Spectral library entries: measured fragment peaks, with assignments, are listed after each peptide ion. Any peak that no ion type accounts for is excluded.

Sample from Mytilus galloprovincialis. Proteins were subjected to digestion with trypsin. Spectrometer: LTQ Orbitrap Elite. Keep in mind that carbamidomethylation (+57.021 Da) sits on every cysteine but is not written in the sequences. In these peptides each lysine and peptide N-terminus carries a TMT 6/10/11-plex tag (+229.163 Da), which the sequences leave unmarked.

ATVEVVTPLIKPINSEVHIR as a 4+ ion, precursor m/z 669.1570
- 630.366	100 [b4]
- 230.170	70 [whole tag]
- 729.434	52 [b5]
- 1064.585	38 [y9]
- 501.323	19 [b3]
- 1745.062	16 [y13]
- 402.254	13 [b2]
- 828.500	11 [b6]
- 1421.832	10 [y10]
- 110.071	10 [H immonium]
- 602.371	10 [a4]
- 854.448	9 [y7]
- 1534.924	9 [y11]
- 1047.554	8 [y9-NH3]
- 681.486	7 [internal-PLIK]
How sure: near certain

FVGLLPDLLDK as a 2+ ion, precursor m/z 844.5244
- 230.170	100 [whole tag]
- 646.413	66 [b4]
- 533.329	64 [b3]
- 377.239	56 [b1]
- 376.276	48 [y1]
- 929.550	47 [y6]
- 349.243	32 [a1]
- 618.418	28 [a4]
- 476.307	22 [b2]
- 759.497	21 [b5]
- 491.302	17 [y2]
- 717.472	15 [y4]
- 326.172	13 [internal-LPD]
- 971.575	13 [b7]
- 448.313	8 [a2]
How sure: near certain